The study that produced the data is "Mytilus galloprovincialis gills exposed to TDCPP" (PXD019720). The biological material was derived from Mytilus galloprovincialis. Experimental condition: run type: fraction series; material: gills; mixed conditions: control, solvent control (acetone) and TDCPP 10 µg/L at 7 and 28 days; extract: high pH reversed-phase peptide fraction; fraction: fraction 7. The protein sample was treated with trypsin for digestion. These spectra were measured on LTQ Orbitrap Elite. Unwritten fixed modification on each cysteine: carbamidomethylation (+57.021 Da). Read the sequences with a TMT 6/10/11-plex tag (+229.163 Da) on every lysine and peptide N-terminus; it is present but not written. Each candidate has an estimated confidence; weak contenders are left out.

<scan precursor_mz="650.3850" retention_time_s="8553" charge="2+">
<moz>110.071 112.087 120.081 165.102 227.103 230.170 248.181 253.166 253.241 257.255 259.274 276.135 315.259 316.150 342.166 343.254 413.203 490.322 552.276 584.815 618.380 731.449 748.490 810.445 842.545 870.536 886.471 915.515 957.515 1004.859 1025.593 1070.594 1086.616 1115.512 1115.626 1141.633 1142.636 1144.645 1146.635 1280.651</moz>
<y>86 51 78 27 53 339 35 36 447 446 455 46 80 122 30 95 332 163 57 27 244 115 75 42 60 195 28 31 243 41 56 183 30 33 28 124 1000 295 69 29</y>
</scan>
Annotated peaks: {"imm(R-NH3)": 112.087, "imm(F)": 120.081, "cleaved tag": 230.170, "a1": 315.259, "y3": 316.150, "b1": 343.254, "y4": 413.203, "b2": 490.322, "y5-NH3": 552.276, "b3": 618.380, "y7": 810.445, "b5-NH3": 870.536, "y8": 957.515}
Candidate: LFQLRPPEA - 99%
PTMs: only the fixed ones
Elemental formula: C58[13C]4H99N14[15N]O15
Calculated mass: 1298.7550 Da
Precursor mass error: +0.4 ppm
Backbone bonds with an ion: 5 of 8